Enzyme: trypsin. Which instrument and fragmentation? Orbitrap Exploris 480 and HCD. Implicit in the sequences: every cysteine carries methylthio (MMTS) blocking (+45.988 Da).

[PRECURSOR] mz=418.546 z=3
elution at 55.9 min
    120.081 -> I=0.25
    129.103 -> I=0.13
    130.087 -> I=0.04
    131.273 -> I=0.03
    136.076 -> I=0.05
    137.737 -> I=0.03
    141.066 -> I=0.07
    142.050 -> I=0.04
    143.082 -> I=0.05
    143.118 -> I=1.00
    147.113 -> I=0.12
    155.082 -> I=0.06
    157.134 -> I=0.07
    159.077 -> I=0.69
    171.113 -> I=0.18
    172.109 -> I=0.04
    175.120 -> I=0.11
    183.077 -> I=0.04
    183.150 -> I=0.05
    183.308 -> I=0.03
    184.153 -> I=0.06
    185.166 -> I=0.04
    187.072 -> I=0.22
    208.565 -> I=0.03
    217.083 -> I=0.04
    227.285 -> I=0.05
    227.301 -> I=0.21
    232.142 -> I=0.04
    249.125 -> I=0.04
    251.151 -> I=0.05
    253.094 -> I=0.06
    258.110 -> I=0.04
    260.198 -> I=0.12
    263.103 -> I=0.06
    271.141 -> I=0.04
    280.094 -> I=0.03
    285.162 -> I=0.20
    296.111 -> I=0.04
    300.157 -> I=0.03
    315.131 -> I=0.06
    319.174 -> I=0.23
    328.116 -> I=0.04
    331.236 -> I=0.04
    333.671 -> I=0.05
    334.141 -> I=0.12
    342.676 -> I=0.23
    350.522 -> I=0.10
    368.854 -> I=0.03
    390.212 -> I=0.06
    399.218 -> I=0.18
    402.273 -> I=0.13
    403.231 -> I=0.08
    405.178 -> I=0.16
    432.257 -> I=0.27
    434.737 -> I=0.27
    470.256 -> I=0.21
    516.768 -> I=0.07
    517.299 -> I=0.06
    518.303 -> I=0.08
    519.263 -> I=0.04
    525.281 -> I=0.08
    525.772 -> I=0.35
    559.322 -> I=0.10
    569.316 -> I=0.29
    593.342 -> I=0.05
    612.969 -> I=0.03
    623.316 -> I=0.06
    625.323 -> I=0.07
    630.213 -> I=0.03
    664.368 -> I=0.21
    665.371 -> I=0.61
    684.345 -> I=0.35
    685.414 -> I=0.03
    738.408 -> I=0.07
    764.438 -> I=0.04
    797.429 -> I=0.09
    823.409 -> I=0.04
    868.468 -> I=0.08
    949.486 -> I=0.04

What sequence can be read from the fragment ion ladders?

With m/z 418.546 and charge 3+, the precursor has a neutral mass of 1252.616 Da.

Starting from water plus a proton (19.018), the y series reads from the C-terminus:
y1 175.120: +156.102 = R
y2 232.142: +57.022 = G
y3 319.174: +87.032 = S
y4 432.257: +113.083 = L/I
y5 569.316: +137.059 = H
y6 684.345: +115.029 = D
y7 797.429: +113.084 = L/I
y8 868.468: +71.039 = A
Final y -> MH+: 385.16 = a gap (residues unknown)

From the N-terminus, the b series, with one proton (1.007) as its origin:
b(n) 187.072: +186.065 = maybe W, or A + D, or E + G; order not shown
b(n) 315.131: +128.059 = Q

Across the two ladders, b 315.131 to the complement of y 868.468: 71.03 = A

These singly charged ions give only part of the sequence: [186.065]QAALDHLSGR. I and L are not distinguished.

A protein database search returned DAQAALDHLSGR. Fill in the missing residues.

DA weighs 186.064, for the gap of 186.065.
Its calculated mass is 1252.616 Da, and the precursor gives 1252.616.

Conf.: 99%
Assignments:
  175.120 y1
  232.142 y2
  319.174 y3
  432.257 y4
  569.316 y5
  285.162 y5^2
  684.345 y6
  342.676 y6^2
  797.429 y7
  399.218 y7^2
  868.468 y8
  434.737 y8^2
  470.256 y9^2
  187.072 b2
  315.131 b3
  333.671 y6-H2O^2
  390.212 y7-H2O^2
  525.281 y10-H2O^2
  525.772 y10-NH3^2
  159.077 a2
  143.082 internal AA
  251.151 internal HL
  253.094 internal DH
  271.141 internal AQA
  300.157 internal ALD